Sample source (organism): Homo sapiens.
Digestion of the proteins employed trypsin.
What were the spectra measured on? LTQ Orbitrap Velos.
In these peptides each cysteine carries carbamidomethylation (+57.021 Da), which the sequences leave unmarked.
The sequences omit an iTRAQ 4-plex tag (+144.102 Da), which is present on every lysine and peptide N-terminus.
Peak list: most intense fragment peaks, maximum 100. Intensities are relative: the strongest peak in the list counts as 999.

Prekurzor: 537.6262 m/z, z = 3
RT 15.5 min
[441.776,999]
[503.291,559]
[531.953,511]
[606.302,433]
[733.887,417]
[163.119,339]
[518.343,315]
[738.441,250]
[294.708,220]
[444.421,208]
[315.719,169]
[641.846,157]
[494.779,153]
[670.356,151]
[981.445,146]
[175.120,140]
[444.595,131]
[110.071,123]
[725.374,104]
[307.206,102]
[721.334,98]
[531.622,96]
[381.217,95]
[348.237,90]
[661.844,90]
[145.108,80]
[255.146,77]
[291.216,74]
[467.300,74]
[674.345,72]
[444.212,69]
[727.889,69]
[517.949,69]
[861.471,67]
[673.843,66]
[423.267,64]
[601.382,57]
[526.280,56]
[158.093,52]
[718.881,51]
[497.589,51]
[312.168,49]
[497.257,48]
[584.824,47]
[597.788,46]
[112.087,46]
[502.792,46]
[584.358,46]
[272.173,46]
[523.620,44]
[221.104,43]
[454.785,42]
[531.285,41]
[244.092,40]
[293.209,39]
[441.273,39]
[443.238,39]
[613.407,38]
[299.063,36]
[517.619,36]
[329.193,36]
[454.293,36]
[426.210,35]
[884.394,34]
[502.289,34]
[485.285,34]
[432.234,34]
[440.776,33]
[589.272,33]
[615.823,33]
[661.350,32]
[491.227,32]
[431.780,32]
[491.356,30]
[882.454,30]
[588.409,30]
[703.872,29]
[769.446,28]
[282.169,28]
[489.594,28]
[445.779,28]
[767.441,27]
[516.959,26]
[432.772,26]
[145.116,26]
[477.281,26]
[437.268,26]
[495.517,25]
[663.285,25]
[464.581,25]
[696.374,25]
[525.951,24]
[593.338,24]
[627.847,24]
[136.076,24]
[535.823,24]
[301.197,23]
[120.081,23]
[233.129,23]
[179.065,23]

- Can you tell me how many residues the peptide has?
  11 amino acid residues.

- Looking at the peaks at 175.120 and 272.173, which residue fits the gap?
  Gap of 97.053 observed, consistent with residue mass 97.053 for proline (P).

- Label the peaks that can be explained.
  immonium R-NH3 112.087
immonium Y 136.076
y_1-NH3+ 158.093
y_1+ 175.120
y_2-NH3+ 255.146
y_2+ 272.173
b_3-NH3++ 307.206
y_3-NH3+ 312.168
b_3++ 315.719
y_3+ 329.193
y_4-NH3+ 426.210
b_5-NH3++ 437.268
y_4+ 443.238
b_5++ 445.779
y_8++ 491.227
b_6-NH3++ 494.779
b_6++ 503.291
p-H2O+++ 531.622
p-NH3+++ 531.953
b_7++ 584.824
y_5-NH3+ 589.272
y_10++ 597.788
y_5+ 606.302
b_3-NH3+ 613.407
b_8++ 641.846
b_9-H2O++ 661.350
b_9-NH3++ 661.844
b_9++ 670.356
b_10++ 718.881
y_6+ 721.334
y_7+ 884.394
y_8+ 981.445

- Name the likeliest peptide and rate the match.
  KGRPYDYNGPR (confidence 0.99)

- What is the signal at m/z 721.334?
  The identity of the m/z 721.334 peak is y_6+: the last 6 residues (DYNGPR), charge 1+.

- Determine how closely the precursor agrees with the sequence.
  Theoretical m/z 537.6262; mass error -0.1 ppm.

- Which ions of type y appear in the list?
  y1, y2, y3, y4, y5, y6, y7, y8 and y10.